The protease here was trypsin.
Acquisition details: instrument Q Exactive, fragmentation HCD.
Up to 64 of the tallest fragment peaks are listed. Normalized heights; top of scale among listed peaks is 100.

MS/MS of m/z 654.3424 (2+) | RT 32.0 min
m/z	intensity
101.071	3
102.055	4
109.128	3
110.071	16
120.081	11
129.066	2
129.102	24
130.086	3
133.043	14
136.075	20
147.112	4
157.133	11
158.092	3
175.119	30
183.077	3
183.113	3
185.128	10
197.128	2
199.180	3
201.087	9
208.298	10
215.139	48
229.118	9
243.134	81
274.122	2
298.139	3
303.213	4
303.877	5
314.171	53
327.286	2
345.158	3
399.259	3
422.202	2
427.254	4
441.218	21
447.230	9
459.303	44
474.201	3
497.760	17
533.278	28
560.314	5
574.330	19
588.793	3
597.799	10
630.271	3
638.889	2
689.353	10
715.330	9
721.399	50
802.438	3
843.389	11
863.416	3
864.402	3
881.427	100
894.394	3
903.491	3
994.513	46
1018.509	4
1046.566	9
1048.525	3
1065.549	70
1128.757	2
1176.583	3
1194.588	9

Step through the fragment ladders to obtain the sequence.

Given a precursor m/z of 654.3424 and a charge of 2+, the neutral mass equals 1306.670 Da.

The y series is read from the C-terminus and starts from water plus a proton (19.018):
y1 175.119: +156.101 = R
y2 303.213: +128.094 = K
y 459.303: +156.090 = tentatively R, or G + V, order unknown
y 574.330: +115.027 = D
y 721.399: +147.069 = F
y 881.427: +160.028 = C(+57.02)
y 994.513: +113.086 = L/I
y 1065.549: +71.036 = A
y 1194.588: +129.039 = E
From the last y ion up to MH+: 113.09 = L/I

b ladder, starting at 1.007 for a proton, read from the N-terminus:
b2 243.134: +242.127 = tentatively E + L/I, or K + N, order unknown
b3 314.171: +71.037 = A
b4 427.254: +113.083 = L/I

From these steps alone: LEALC[+57.0215]FD{156.090}KR. Mass does not tell L from I, so L stands for either.

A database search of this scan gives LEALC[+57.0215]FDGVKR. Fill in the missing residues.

156.090: GV, 156.090 by calculation
Peptide mass: 1306.670 Da (calculated).

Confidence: 99%
Fragment assignments: y7 = 881.43 | b2 = 243.13 | y9 = 1065.55 | b3 = 314.17 | y6 = 721.40 | a2 = 215.14 | y8 = 994.51 | y4 = 459.30 | y1 = 175.12 | y9 2+ = 533.28 | y7 2+ = 441.22 | y5 = 574.33 | y8 2+ = 497.76 | Imm-C(cam) = 133.04 | internal-AL-CO = 157.13 | Imm-F = 120.08 | internal-AL = 185.13 | y10 2+ = 597.80 | y10 = 1194.59 | internal-EA = 201.09 | y2 = 303.21 | Imm-E = 102.06 | b4 = 427.25 | y7-NH3 = 864.40 | a4 = 399.26 | internal-EALC[+57.0215] = 474.20 | y10-H2O = 1176.58 | y10-H2O 2+ = 588.79 | internal-EA-H2O = 183.08 | y9-NH3 = 1048.53 | y1-NH3 = 158.09 | y7-H2O = 863.42 | internal-ALC[+57.0215] = 345.16 | internal-LC[+57.0215] = 274.12